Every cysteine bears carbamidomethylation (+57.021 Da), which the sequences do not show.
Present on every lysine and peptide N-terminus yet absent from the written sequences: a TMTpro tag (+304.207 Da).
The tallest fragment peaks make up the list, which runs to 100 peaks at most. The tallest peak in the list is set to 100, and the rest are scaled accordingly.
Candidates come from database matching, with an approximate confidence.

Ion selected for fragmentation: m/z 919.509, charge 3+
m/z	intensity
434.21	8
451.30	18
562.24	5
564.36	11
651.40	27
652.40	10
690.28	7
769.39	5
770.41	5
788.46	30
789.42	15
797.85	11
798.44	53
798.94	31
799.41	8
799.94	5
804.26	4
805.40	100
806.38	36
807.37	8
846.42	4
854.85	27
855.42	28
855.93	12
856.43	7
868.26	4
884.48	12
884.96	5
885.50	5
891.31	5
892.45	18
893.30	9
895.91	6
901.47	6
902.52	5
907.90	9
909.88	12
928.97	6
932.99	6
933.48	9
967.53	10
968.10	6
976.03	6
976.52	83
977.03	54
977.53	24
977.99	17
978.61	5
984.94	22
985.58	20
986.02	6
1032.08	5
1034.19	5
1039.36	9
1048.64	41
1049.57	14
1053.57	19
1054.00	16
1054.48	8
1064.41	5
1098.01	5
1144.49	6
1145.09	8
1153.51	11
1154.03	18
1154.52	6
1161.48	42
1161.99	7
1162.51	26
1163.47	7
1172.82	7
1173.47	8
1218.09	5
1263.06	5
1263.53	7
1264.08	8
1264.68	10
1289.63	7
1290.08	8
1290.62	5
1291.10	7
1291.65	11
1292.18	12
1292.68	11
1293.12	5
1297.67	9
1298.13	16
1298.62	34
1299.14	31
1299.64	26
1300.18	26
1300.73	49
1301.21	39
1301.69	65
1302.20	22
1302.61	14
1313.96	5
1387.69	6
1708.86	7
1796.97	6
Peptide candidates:
  EQQDSPGDKDFLHSLK (confidence 99%)
Modifications: only the fixed ones; Elemental formula: C103[13C]21H197N25[15N]6O38; Calculated monoisotopic mass: 2755.4962 Da; Matched intensity: 44%; Bond coverage: 13 of 15; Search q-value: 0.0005; Measured neutral mass: 2755.505 Da; Stretches of unproven order: P6-D8
Assignments: {"451.30": "y1", "564.36": "y2", "651.40": "y3", "788.46": "y4", "901.47": "y5", "1048.64": "y6", "798.44": "y8(2+)", "933.48": "y11(2+)", "976.52": "y12(2+)", "1034.19": "y13(2+)", "1098.01": "y14(2+)", "434.21": "b1", "562.24": "b2", "690.28": "b3", "805.40": "b4", "892.45": "b5", "1161.48": "b8", "797.85": "b9(2+)", "1708.86": "b10", "855.42": "b10(2+)", "984.94": "b12(2+)", "1053.57": "b13(2+)", "1154.03": "b15(2+)", "770.41": "y4-18", "967.53": "y12-18(2+)", "884.48": "y10(2+) or y5-17", "652.40": "y3 13C", "789.42": "y4 13C", "806.38": "b4 13C", "893.30": "b5 13C", "1049.57": "y6 13C"}

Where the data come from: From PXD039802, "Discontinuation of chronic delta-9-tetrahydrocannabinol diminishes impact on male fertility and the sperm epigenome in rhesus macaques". This sample is of Macaca mulatta origin. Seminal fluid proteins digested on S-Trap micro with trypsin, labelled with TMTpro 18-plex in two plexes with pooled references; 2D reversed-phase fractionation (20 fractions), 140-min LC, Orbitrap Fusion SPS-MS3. Enzymatic digestion was performed using trypsin. The experiment used Orbitrap Fusion as its mass spectrometer. Expect fragment mass errors of up to 0.5 m/z.